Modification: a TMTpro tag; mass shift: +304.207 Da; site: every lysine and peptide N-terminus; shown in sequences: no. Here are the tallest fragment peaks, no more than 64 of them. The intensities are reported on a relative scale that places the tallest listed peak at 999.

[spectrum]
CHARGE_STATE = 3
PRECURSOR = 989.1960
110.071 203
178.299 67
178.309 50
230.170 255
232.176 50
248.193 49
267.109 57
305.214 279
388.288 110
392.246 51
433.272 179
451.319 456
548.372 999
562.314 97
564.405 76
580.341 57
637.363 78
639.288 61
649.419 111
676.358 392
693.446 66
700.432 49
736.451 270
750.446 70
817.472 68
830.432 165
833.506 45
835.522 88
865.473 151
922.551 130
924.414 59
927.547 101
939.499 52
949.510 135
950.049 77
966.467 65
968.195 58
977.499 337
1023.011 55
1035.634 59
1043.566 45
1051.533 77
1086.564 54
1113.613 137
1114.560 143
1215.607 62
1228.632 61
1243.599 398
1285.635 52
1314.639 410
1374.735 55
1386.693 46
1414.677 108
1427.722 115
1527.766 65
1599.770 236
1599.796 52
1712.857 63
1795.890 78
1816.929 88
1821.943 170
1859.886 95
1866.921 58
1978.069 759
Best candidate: EGANPGFHEAIGDIM[+15.9949]ALSVSTPK
ID confidence: confident
Other possibilities: -
Elemental formula: C118[13C]14H211N29[15N]4O41S; Error: +5.0 ppm; Bond coverage: 18 of 22; Source protein: Angiotensin-converting enzyme (Ace, P09470); Species: Mus musculus; Measured neutral mass: 2964.566 Da
Marked peaks: 451.319 [y1], 548.372 [y2], 649.419 [y3], 736.451 [y4], 835.522 [y5], 922.551 [y6], 1035.634 [y7], 562.314 [b3], 676.358 [b4], 830.432 [b6], 977.499 [b7], 1114.560 [b8], 1243.599 [b9], 1314.639 [b10], 1427.722 [b11], 1599.770 [b13], 1712.857 [b14], 1859.886 [b15], 1795.890 [b15-CH4SO], 1866.921 [b16-CH4SO], 949.510 [a7], 1086.564 [a8], 1215.607 [a9], 267.109 [internal-HE], 639.288 [internal-PGFHEA], 110.071 [imm H], 305.214 [whole tag]

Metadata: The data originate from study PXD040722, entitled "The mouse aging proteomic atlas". Sample from Mus musculus. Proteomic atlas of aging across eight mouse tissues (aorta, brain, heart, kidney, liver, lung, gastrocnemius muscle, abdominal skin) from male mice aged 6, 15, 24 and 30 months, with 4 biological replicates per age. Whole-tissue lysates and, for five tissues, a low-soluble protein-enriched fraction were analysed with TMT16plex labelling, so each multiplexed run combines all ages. Sample conditions: strain: C57BL/6J; genotype: wild type; mixed in run: ages 6, 15, 24 and 30 months. The enzyme used for digestion was trypsin. The spectra were recorded on Orbitrap Fusion Lumos.